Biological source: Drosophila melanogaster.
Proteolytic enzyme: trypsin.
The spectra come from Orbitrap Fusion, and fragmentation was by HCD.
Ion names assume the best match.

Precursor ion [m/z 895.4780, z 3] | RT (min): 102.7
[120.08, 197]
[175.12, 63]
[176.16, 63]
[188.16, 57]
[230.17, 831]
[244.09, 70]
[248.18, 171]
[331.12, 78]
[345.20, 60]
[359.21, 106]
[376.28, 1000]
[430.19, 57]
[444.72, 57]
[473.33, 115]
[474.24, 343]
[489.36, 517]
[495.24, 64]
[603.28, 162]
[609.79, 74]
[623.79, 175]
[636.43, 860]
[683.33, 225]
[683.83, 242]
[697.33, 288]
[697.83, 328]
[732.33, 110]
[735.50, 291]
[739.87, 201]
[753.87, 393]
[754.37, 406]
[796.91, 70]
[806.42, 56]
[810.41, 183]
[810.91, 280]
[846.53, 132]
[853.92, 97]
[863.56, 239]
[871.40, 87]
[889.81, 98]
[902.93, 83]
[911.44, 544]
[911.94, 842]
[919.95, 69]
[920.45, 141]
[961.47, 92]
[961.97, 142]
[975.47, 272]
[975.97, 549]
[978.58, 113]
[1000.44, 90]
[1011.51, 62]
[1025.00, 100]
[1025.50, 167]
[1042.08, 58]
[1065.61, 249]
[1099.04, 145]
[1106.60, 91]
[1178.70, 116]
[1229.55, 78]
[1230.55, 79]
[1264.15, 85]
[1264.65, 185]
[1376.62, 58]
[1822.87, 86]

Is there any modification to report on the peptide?
Yes, record a TMT 6/10/11-plex tag on the N-terminus and a TMT 6/10/11-plex tag on K18.

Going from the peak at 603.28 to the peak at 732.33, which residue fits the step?
The distance between the peaks is 129.05, which fits the residue mass of glutamate (E), 129.04.

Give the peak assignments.
y1 +K(+229.16) at 376.28, y2 +I at 489.36, y3 +F at 636.43, y4 +V at 735.50, y5 +Q at 863.56, y6 +D at 978.58, y7 +S at 1065.61, y8 +L at 1178.70, b1 +(+229.16)-E at 359.21, b2 +D at 474.24, b3 +E at 603.28, b4 +E at 732.33, b5^2 +R at 444.72, b8^2 +ETQ at 623.79, b9^2 +F at 697.33, b10^2 +L at 753.87, b11^2 +L at 810.41, b12^2 +S at 853.92, b13^2 +D at 911.44, b14^2 +Q at 975.47, b15^2 +V at 1025.00, y5-17 at 846.53, b5-17 at 871.40, b6-17 at 1000.44, b8-17 at 1229.55, b9-17 at 1376.62, precursor-17^3 at 889.81, internal DQ at 244.09, internal SDQ at 331.12, internal SDQV at 430.19, F immonium at 120.08, intact tag at 230.17, b9^2 M+1 at 697.83, b10^2 M+1 at 754.37, b11^2 M+1 at 810.91, b13^2 M+1 at 911.94, b14^2 M+1 at 975.97, b15^2 M+1 at 1025.50, b8-17 M+1 at 1230.55

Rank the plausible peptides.
(+229.16)-EDEERETQFLLSDQVFIK(+229.16) (confidence 0.99)

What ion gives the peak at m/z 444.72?
The ion at m/z 444.72 is b5^2, corresponding to the first 5 residues (EDEER), charge 2+.

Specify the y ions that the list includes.
y1, y2, y3, y4, y5, y6, y7 and y8.